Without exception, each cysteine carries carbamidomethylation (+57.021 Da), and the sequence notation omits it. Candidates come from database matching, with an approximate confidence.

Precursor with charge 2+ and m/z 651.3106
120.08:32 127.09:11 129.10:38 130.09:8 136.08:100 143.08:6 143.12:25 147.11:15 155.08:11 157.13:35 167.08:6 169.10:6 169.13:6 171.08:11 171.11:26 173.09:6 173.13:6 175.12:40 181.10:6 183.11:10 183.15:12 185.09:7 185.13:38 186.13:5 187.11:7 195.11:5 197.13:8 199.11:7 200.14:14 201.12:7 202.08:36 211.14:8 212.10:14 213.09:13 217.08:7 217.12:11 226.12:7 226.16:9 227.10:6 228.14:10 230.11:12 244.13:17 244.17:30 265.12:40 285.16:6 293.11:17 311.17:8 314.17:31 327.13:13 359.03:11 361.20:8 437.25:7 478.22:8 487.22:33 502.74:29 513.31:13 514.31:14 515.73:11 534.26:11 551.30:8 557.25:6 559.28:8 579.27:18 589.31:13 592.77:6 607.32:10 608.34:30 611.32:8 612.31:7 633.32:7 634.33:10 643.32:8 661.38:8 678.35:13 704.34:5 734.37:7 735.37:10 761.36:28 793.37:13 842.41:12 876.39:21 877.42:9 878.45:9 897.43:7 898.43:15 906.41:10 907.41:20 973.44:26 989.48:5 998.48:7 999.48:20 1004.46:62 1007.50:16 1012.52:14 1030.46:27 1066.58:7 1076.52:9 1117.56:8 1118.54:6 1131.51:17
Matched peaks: 175.12: y(1); 361.20: y(2); 589.31: y(4); 704.34: y(5); 761.36: y(6); 876.39: y(7); 973.44: y(8); 487.22: y(8)^2; 1030.46: y(9); 515.73: y(9)^2; 1131.51: y(10); 171.11: b(2); 478.22: y(8)-H2O^2; 557.25: y(10)-H2O^2; 592.77: y(11)-H2O^2; 311.17: b(4)-H2O; 143.12: a(2); 244.17: a(3); 212.10: internal ATG-H2O; 230.11: internal ATG; 327.13: internal GPDG
Proposed peptide: VATGPDGDEVWR (99%)
Modified residues: none | Molecular formula: C56H84N16O20 | Calculated monoisotopic mass: 1300.6048 Da | Mass error: +1.4 ppm | Intensity explained: 25% | Neutral mass: 1300.607 Da | Stretches of unproven order: V1-A2, E9-V10

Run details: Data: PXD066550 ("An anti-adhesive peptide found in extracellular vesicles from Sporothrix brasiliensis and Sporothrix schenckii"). The sample derives from Sporothrix sp. EVs lyophilized, bead-lysed in 8 M urea, reduced (DTT), alkylated (iodoacetamide), trypsin-digested, stage-tip desalted; nanoLC C18 90-min gradient on Orbitrap Exploris 480, DDA with HCD. The peptides result from digestion with trypsin. For these measurements the instrument was Orbitrap Exploris 480 and fragmentation was done by HCD.